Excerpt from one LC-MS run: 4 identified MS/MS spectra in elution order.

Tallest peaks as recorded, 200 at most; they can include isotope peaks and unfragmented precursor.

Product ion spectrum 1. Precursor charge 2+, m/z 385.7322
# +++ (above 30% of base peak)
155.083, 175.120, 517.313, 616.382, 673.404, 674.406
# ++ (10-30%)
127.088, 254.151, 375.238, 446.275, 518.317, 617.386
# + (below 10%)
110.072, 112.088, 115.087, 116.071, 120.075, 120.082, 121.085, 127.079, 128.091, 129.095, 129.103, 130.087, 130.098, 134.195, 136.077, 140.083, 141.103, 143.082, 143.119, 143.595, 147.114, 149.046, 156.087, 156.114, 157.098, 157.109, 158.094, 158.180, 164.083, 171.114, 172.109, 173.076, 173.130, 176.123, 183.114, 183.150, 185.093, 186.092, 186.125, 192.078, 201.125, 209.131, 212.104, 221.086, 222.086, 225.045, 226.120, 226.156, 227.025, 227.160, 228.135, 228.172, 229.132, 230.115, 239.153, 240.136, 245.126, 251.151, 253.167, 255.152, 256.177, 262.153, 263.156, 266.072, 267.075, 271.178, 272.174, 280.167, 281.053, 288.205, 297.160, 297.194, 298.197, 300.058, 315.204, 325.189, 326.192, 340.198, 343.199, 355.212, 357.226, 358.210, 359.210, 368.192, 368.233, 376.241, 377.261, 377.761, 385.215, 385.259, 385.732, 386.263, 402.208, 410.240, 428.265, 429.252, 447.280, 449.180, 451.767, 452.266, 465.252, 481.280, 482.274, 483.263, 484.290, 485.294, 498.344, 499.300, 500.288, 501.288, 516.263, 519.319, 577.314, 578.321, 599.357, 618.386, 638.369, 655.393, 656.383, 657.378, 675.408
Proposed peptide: PGVAASLR
ID confidence: secure, 99%
What each peak is: Imm-R-NH3 at 112.088, internal-AA-CO at 115.087, a2 at 127.088, a2 isotope at 128.091, internal-GV-CO at 129.103, internal-AA at 143.082, internal-VA-CO at 143.119, b2 at 155.083, b2 isotope at 156.087, internal-GV at 157.098, y1-H2O at 157.109, y1-NH3 at 158.094, internal-VA at 171.114, internal-SL-CO at 173.130, y1 at 175.120, y1 isotope at 176.123, internal-SL-H2O at 183.114, internal-SL at 201.125, internal-AAS-H2O at 212.104, a3 at 226.156, a3 isotope at 227.160, internal-GVA at 228.135, internal-AAS at 230.115, b3 at 254.151, b3 isotope at 255.152, y2-NH3 at 271.178, y2 at 288.205, a4 at 297.194, a4 isotope at 298.197, b4 at 325.189, b4 isotope at 326.192, internal-AASL at 343.199, y3-H2O at 357.226, y3-NH3 at 358.210, y3-NH3 isotope at 359.210, y3 at 375.238, y3 isotope at 376.241, prec 2+ at 385.732, y4-H2O at 428.265, y4-NH3 at 429.252, y4 at 446.275, y4 isotope at 447.280, b6-H2O at 465.252, b6 at 483.263, y5-H2O at 499.300, y5-NH3 at 500.288, y5-NH3 isotope at 501.288, y5 at 517.313, y5 isotope at 518.317, y5 2nd isotope at 519.319, y6-NH3 at 599.357, y6 at 616.382, y6 isotope at 617.386, y6 2nd isotope at 618.386, y7-H2O at 655.393, y7-NH3 at 656.383, y7 at 673.404, y7 isotope at 674.406, y7 2nd isotope at 675.408

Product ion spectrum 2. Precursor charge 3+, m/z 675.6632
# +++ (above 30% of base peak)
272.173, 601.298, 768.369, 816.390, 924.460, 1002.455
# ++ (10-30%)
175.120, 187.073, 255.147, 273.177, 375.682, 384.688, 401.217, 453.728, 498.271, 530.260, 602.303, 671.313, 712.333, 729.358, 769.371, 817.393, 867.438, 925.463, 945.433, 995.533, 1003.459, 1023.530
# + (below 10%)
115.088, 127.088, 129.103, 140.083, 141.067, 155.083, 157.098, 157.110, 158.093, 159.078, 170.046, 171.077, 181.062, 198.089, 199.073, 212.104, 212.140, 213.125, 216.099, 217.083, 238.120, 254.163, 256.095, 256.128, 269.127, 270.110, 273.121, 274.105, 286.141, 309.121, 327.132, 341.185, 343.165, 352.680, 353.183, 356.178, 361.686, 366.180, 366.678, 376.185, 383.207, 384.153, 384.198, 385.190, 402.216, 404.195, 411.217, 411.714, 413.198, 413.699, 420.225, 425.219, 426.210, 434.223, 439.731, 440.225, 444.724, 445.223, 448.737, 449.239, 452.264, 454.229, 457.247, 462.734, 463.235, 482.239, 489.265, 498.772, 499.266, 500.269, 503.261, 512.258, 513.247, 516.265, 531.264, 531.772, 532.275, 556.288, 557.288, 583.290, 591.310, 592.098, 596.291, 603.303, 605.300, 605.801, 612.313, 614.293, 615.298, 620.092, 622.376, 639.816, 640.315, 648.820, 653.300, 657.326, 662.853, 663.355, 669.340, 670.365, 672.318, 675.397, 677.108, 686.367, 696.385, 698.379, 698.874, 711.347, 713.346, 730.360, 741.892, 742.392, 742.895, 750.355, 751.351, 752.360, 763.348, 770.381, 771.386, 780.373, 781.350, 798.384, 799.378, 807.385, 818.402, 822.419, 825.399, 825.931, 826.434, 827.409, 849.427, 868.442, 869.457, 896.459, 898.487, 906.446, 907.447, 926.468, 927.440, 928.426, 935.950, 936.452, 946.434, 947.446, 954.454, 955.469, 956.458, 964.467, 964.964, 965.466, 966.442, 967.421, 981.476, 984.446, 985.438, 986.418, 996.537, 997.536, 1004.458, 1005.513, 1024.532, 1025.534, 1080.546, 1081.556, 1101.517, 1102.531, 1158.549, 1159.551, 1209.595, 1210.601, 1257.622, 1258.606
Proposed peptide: PGTSRGPDVGVGESQAEEPR
ID confidence: secure, 99%
What each peak is: a2 at 127.088, internal-VG-CO at 129.103, internal-GT-H2O at 141.067, b2 at 155.083, internal-VG at 157.098, y1-H2O at 157.110, y1-NH3 at 158.093, internal-GT at 159.078, y1 at 175.120, internal-GE at 187.073, internal-SQ-H2O at 198.089, internal-ES-H2O at 199.073, internal-SQ at 216.099, internal-ES at 217.083, b3-H2O at 238.120, y2-H2O at 254.163, y2-NH3 at 255.147, internal-GES-H2O at 256.095, b3 at 256.128, internal-GPD at 270.110, y2 at 272.173, y2 isotope at 273.177, internal-GES at 274.105, internal-VGE at 286.141, b4 at 343.165, y6-H2O 2+ at 356.178, b8-H2O 2+ at 375.682, b8-H2O 2+ isotope at 376.185, y3-H2O at 383.207, b8 2+ at 384.688, b8 2+ isotope at 385.190, y3 at 401.217, internal-GTSR at 402.216, b9-H2O 2+ at 425.219, internal-RGPD at 426.210, b9 2+ at 434.223, b10-H2O 2+ at 453.728, b10-H2O 2+ isotope at 454.229, b10 2+ at 462.734, b10 2+ isotope at 463.235, b5-NH3 at 482.239, b5 at 499.266, b5 isotope at 500.269, b11-H2O 2+ at 503.261, y4 at 530.260, y4 isotope at 531.264, b12-H2O 2+ at 531.772, b12-H2O 2+ isotope at 532.275, b6 at 556.288, b6 isotope at 557.288, y5-H2O at 583.290, b13-H2O 2+ at 596.291, y5 at 601.298, y5 isotope at 602.303, y5 2nd isotope at 603.303, b13 2+ at 605.300, b13 2+ isotope at 605.801, b14-H2O 2+ at 639.816, b14-H2O 2+ isotope at 640.315, b14 2+ at 648.820, y6-H2O at 711.347, y6-NH3 at 712.333, y6 at 729.358, y6 isotope at 730.360, b8-H2O at 750.355, b8 at 768.369, b8 isotope at 769.371, b8 2nd isotope at 770.381, b8 3rd isotope at 771.386, y7-H2O at 798.384, y7 at 816.390, y7 isotope at 817.393, y7 2nd isotope at 818.402, b9-H2O at 849.427, b9 at 867.438, b9 isotope at 868.442, a10 at 896.459, b10-H2O at 906.446, b10-H2O isotope at 907.447, b10 at 924.460, b10 isotope at 925.463, b10 2nd isotope at 926.468, y18-NH3 2+ at 927.440, y18 2+ at 935.950, y18 2+ isotope at 936.452, y8 at 945.433, y8 isotope at 946.434, y8 2nd isotope at 947.446, y19-H2O 2+ at 955.469, y19 2+ at 964.467, y19 2+ isotope at 964.964, y19 2+ 2nd isotope at 965.466, y9-H2O at 984.446, y9-NH3 at 985.438, a11 at 995.533, a11 isotope at 996.537, a11 2nd isotope at 997.536, y9 at 1002.455, y9 isotope at 1003.459, y9 2nd isotope at 1004.458, b11-H2O at 1005.513, b11 at 1023.530, b11 isotope at 1024.532, b11 2nd isotope at 1025.534, b12 at 1080.546, b12 isotope at 1081.556, y10 at 1101.517, y11 at 1158.549, y11 isotope at 1159.551, b13 at 1209.595, b13 isotope at 1210.601, y12 at 1257.622

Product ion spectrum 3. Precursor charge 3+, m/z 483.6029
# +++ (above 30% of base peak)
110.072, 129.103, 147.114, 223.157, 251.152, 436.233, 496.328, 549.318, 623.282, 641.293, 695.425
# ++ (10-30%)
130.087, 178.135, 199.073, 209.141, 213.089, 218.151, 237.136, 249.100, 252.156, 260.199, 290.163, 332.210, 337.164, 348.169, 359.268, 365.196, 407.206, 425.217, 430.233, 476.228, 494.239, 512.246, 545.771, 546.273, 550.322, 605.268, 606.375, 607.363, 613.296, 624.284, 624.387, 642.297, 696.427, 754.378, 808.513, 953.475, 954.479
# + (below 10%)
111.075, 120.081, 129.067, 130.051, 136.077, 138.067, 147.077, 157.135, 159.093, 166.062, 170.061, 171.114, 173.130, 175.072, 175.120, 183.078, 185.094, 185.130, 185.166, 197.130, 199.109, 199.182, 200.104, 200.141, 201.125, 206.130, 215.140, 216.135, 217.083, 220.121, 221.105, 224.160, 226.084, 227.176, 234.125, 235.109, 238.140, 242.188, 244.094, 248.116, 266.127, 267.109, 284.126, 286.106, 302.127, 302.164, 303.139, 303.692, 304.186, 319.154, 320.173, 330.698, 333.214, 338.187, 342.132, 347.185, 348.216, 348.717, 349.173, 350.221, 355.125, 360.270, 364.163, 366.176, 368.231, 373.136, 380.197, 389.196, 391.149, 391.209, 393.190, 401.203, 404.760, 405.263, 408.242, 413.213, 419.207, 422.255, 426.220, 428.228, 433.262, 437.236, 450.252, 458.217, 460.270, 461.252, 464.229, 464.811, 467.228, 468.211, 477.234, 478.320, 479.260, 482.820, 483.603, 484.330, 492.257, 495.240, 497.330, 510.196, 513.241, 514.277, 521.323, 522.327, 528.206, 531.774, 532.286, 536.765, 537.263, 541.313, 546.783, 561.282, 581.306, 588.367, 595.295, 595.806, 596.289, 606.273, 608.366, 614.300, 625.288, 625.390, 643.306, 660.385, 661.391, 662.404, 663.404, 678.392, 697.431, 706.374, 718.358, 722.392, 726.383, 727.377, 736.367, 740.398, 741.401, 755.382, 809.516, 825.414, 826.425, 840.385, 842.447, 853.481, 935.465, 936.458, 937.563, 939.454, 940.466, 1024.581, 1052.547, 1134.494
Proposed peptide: HLSSSELAQHVLK
ID confidence: secure, 99%
What each peak is: Imm-H at 110.072, Imm-H isotope at 111.075, y1-H2O at 129.103, y1-NH3 at 130.087, internal-SS-CO at 147.077, y1 at 147.114, internal-LA-CO at 157.135, internal-LS-CO at 173.130, internal-SS at 175.072, internal-LA at 185.130, internal-SE-H2O at 199.073, internal-AQ at 200.104, internal-LS at 201.125, internal-HV-CO at 209.141, internal-SE at 217.083, a2 at 223.157, a2 isotope at 224.160, internal-HV at 237.136, internal-HV isotope at 238.140, y2-H2O at 242.188, b2 at 251.152, b2 isotope at 252.156, y2 at 260.199, internal-QH at 266.127, y5-NH3 2+ at 304.186, b3-H2O at 320.173, internal-AQH at 337.164, b3 at 338.187, y6 2+ at 348.216, y6 2+ isotope at 348.717, internal-HVL at 350.221, y3 at 359.268, y3 isotope at 360.270, internal-QHV at 365.196, internal-SSSE at 391.149, internal-SELA at 401.203, y7 2+ at 404.760, y7 2+ isotope at 405.263, b4-H2O at 407.206, b8 2+ at 413.213, b4 at 425.217, b4 isotope at 426.220, internal-AQHV at 436.233, internal-AQHV isotope at 437.236, internal-LAQH at 450.252, y8-H2O 2+ at 460.270, y4-H2O at 478.320, prec 3+ at 483.603, b5-H2O at 494.239, b5-H2O isotope at 495.240, y4 at 496.328, y4 isotope at 497.330, b5 at 512.246, b10-H2O 2+ at 536.765, b10-H2O 2+ isotope at 537.263, b10 2+ at 545.771, b10 2+ isotope at 546.273, y5-NH3 at 607.363, y5-NH3 isotope at 608.366, a6 at 613.296, a6 isotope at 614.300, b6-H2O at 623.282, b6-H2O isotope at 624.284, y5 at 624.387, b6-H2O 2nd isotope at 625.288, y5 isotope at 625.390, b6 at 641.293, b6 isotope at 642.297, b6 2nd isotope at 643.306, y6-NH3 at 678.392, y6 at 695.425, y6 isotope at 696.427, y6 2nd isotope at 697.431, a7 at 726.383, b7-H2O at 736.367, b7 at 754.378, b7 isotope at 755.382, y7 at 808.513, y7 isotope at 809.516, b8 at 825.414, b9-H2O at 935.465, b9 at 953.475, b9 isotope at 954.479, y9 at 1024.581

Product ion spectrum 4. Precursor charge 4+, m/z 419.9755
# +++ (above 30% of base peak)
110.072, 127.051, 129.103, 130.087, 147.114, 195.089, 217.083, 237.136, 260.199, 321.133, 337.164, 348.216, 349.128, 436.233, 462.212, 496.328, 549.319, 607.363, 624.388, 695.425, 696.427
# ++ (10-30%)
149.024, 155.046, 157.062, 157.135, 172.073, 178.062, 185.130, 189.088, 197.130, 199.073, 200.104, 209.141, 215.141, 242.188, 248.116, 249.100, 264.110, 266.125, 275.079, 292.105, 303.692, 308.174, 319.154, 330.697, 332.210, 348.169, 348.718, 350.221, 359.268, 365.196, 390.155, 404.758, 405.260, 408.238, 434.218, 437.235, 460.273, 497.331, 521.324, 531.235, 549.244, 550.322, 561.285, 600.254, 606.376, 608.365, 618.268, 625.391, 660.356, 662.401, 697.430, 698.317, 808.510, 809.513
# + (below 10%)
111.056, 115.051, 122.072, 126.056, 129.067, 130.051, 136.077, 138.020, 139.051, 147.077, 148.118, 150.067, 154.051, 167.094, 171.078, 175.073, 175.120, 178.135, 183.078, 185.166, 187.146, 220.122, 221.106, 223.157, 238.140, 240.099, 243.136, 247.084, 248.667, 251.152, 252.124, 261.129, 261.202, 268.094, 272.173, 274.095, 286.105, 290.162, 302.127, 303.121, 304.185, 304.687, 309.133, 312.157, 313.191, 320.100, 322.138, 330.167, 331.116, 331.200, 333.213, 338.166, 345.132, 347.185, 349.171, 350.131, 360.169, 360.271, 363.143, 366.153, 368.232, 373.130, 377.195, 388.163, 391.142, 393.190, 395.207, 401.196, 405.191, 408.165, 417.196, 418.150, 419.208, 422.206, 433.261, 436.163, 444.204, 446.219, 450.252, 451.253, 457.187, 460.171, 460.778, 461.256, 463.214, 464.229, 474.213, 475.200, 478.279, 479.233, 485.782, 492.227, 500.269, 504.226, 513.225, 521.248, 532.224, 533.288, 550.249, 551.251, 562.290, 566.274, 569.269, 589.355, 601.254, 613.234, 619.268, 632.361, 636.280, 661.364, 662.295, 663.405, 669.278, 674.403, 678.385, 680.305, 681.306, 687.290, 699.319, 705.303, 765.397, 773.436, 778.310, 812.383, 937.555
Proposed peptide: GNGHLSSSELAQHVLK
ID confidence: secure, 99%
What each peak is: Imm-H at 110.072, y1-H2O at 129.103, y1-NH3 at 130.087, y1 at 147.114, y1 isotope at 148.118, b2-NH3 at 155.046, b2 at 172.073, y2-H2O at 242.188, y4 2+ at 248.667, y2 at 260.199, y2 isotope at 261.202, y5-NH3 2+ at 304.185, y5-NH3 2+ isotope at 304.687, internal-GHL at 308.174, internal-NGH at 309.133, internal-SEL-H2O at 312.157, y8 3+ at 313.191, internal-SEL at 330.167, internal-AQH at 337.164, internal-AQH isotope at 338.166, y6 2+ at 348.216, y6 2+ isotope at 348.718, b4-NH3 at 349.128, b4-NH3 isotope at 350.131, internal-HVL at 350.221, y3 at 359.268, y3 isotope at 360.271, internal-QHV at 365.196, b4 at 366.153, internal-GHLS at 395.207, y7 2+ at 404.758, y7 2+ isotope at 405.260, internal-AQHV at 436.233, internal-AQHV isotope at 437.235, internal-LAQH at 450.252, internal-LAQH isotope at 451.253, y8-H2O 2+ at 460.273, y8-H2O 2+ isotope at 460.778, b5-NH3 at 462.212, b5-NH3 isotope at 463.214, internal-QHVL at 478.279, y4 at 496.328, y4 isotope at 497.331, b6-NH3 at 549.244, b6-NH3 isotope at 550.249, b6 at 566.274, y5-NH3 at 607.363, y5-NH3 isotope at 608.365, y5 at 624.388, y5 isotope at 625.391, b7-NH3 at 636.280, y6 at 695.425, y6 isotope at 696.427, y6 2nd isotope at 697.430, y7 at 808.510, y7 isotope at 809.513, y8 at 937.555

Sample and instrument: The sample is from Homo sapiens. Fragmentation type: HCD.